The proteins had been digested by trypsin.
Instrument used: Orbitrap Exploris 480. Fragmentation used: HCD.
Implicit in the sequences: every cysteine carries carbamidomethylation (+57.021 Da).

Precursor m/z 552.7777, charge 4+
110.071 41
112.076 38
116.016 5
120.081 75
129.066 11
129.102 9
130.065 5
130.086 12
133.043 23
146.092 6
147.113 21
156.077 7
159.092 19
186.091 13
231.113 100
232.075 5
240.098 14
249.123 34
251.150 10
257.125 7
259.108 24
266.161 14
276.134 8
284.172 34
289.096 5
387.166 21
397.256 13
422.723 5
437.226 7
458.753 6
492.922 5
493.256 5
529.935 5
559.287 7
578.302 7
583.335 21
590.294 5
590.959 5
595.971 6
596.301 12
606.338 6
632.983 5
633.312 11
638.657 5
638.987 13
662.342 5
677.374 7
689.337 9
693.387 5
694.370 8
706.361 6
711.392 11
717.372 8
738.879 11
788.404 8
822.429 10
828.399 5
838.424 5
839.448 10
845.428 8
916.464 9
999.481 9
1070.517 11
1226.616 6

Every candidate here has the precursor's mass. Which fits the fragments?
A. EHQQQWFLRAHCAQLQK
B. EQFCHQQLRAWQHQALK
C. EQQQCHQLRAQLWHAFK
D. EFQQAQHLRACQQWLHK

The answer is D, EFQQAQHLRACQQWLHK.

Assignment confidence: 99%
Peak identities:
- imm(H), 110.071
- imm(F), 120.081
- y1-18, 129.102
- y1-17, 130.086
- imm(C(cam)), 133.043
- y1, 147.113
- imm(W), 159.092
- int(AC), 232.075
- a2, 249.123
- int(HL), 251.150
- int(QQ), 257.125
- b2-18, 259.108
- y2-18, 266.161
- int(FQ), 276.134
- y2, 284.172
- int(CQ), 289.096
- b3-18, 387.166
- y3, 397.256
- int(WLH), 437.226
- y11^3, 492.922
- y11^3+i, 493.256
- y13^3, 559.287
- y4, 583.335
- b10-18^2, 596.301
- y5-17, 694.370
- y5, 711.392
- y11^2, 738.879
- y6-17, 822.429
- y13^2, 838.424
- y6, 839.448
- y7, 999.481
- y8, 1070.517
- y9, 1226.616